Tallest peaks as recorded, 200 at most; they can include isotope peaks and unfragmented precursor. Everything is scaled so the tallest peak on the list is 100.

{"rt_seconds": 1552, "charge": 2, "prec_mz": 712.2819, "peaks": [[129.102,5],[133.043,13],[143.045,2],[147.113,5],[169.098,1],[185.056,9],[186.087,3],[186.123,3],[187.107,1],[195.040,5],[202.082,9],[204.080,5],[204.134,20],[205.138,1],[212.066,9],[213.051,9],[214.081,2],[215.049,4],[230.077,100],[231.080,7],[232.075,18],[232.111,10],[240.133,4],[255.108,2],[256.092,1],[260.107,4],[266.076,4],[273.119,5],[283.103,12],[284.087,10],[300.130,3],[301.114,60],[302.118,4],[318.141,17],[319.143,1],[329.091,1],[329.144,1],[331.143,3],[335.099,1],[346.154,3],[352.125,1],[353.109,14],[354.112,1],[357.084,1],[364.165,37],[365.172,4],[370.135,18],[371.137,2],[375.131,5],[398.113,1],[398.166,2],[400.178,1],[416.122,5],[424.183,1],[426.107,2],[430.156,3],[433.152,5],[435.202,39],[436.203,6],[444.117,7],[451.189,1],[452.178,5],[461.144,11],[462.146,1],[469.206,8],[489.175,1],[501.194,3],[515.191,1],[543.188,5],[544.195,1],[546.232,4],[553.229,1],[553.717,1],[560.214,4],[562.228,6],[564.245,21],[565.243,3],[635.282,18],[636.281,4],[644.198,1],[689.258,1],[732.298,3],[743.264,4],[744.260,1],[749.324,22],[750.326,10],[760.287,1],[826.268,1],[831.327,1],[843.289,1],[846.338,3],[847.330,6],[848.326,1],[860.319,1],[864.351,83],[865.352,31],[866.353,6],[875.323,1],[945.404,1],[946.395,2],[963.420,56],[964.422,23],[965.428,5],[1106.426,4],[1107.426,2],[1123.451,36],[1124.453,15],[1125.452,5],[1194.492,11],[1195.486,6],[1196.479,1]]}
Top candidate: DNAC(+57.02)VDNAEAC(+57.02)GK
P(correct): 99%
Modified residues: carbamidomethylation on C4 and carbamidomethylation on C11
Chemical formula: C53H86N18O24S2
Calculated monoisotopic mass: 1422.5504 Da
Intensity explained: 87%
Bonds covered: 11 of 12
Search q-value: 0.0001
Protein: VSP with INR (GL50803_0014586, A0A644F893)
Location: 186-198
Organism: Giardia intestinalis
Observed mass: 1422.549 Da
Fragment annotation: 129.102 is y1-H2O; 133.043 is imm. C(cam); 147.113 is y1; 186.087 is int(NA); 186.123 is y2-H2O; 187.107 is y2-NH3; 202.082 is a2; 204.080 is int(AC(+57.02)-CO); 204.134 is y2; 205.138 is y2 13C; 212.066 is b2-H2O; 213.051 is b2-NH3; 230.077 is b2; 231.080 is b2 13C; 232.075 is int(AC(+57.02)); 232.111 is int(C(+57.02)V-CO); 260.107 is int(C(+57.02)V); 273.119 is a3; 283.103 is b3-H2O; 284.087 is b3-NH3; 301.114 is b3; 302.118 is b3 13C; 318.141 is y6++; 329.144 is int(VDN); 331.143 is int(AC(+57.02)V); 346.154 is y3-H2O; 364.165 is y3; 375.131 is int(C(+57.02)VD); 430.156 is int(DNAE); 433.152 is a4; 435.202 is y4; 436.203 is y4 13C; 444.117 is b4-NH3; 461.144 is b4; 462.146 is b4 13C; 489.175 is int(C(+57.02)VDN); 543.188 is b5-NH3; 544.195 is b5-NH3 13C; 546.232 is y5-H2O; 553.717 is y10-NH3++; 560.214 is b5; 562.228 is y10++; 564.245 is y5; 565.243 is y5 13C; 635.282 is y6; 636.281 is y6 13C; 732.298 is y7-NH3; 749.324 is y7; 750.326 is y7 13C; 843.289 is b8-NH3; 846.338 is y8-H2O; 847.330 is y8-NH3; 860.319 is b8; 864.351 is y8; 865.352 is y8 13C; 866.353 is y8 13C2; 945.404 is y9-H2O; 946.395 is y9-NH3; 963.420 is y9; 964.422 is y9 13C; 965.428 is y9 13C2; 1106.426 is y10-NH3; 1107.426 is y10-NH3 13C; 1123.451 is y10; 1124.453 is y10 13C; 1125.452 is y10 13C2; 1194.492 is y11; 1195.486 is y11 13C; 1196.479 is y11 13C2

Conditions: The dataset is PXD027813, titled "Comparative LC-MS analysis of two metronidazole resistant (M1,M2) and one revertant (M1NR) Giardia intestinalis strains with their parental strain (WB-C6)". The biological source of the sample is Giardia lamblia ATCC 50803. Recorded for this sample: material: trophozoite cells; medium: TYI-S-33; strain: WB-C6; genotype: parental, metronidazole sensitive. Protease used: trypsin. Instrument: Q Exactive Plus; fragmentation: HCD.